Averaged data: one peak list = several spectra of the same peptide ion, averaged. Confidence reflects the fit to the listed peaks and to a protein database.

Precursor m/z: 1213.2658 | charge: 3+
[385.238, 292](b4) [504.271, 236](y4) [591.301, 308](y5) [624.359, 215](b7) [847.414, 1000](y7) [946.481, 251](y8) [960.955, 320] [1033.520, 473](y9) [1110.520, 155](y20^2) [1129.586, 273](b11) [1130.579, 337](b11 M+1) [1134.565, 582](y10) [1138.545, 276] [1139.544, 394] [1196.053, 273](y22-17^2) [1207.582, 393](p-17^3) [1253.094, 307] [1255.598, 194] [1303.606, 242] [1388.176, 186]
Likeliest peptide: VTLAPAANEYVTSTSNSNVENLDITSVQQSEVTR (good)
Modifications: none
Calculated mass: 3636.7755 Da
Share of listed intensity explained: 71%
Order not shown by the fragments: V1-A4, P5-A7, N8-V11, T12-T14, S15-I24, E31-R34

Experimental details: Taxonomy: Zea mays. Fragment ions were generated by CID.